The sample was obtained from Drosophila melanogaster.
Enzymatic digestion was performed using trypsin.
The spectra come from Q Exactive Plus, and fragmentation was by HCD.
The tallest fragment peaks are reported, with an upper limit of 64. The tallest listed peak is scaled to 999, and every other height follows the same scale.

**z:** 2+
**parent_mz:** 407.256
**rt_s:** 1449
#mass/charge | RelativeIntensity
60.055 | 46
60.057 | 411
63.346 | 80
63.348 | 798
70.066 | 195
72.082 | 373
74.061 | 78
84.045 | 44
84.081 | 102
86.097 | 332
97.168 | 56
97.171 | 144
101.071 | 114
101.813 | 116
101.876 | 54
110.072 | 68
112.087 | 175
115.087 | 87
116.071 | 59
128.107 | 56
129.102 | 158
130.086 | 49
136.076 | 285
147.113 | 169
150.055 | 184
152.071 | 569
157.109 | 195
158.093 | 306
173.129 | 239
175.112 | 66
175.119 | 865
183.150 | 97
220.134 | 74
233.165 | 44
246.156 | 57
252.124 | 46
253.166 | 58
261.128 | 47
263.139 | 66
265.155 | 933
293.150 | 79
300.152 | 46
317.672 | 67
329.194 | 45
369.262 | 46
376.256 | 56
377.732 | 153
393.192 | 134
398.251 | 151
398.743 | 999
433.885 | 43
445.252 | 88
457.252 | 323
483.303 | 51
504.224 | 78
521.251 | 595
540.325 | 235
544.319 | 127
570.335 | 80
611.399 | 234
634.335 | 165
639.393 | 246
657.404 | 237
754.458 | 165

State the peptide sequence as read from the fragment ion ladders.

The precursor at m/z 407.256 with charge 2+ has a neutral mass of 812.497 Da.

y fragments, read from the C-terminus, starting with one water and one proton (19.018):
y1 175.119: +156.101 = R
y? 445.252: +270.133 = perhaps N + R (order unknown)
y? 544.319: +99.067 = V
y? 657.404: +113.085 = L/I
Last y -> MH+ (whole peptide): 156.10 = R

b series, N-terminal residue first, counted from a proton (1.007):
b? 369.262: +368.255 = a gap that this step does not resolve
b? 483.303: +114.041 = maybe N, or G + G
b? 540.325: +57.022 = G
b? 639.393: +99.068 = V
Step from the final b ion to the whole peptide (MH+ - H2O): 156.10 = R

Combined: RLV{114.041}GVR. These steps give only the mass of each gap. Read L as L or I.

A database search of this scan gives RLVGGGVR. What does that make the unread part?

114.041 = GG (calculated 114.043)
Total: 812.498 Da calculated, 812.497 Da from the precursor.

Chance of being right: 99%
What each peak is: 398.743 = prec-NH3++, 175.119 = y1, 72.082 = Imm-V, 86.097 = Imm-L/I, 158.093 = y1-NH3, 639.393 = b7, 657.404 = y7, 540.325 = b6, 611.399 = a7, 157.109 = y1-H2O, 112.087 = Imm-R-NH3, 398.251 = prec-H2O++, 544.319 = y6, 445.252 = y5, 253.166 = b2-NH3, 483.303 = b5, 369.262 = b3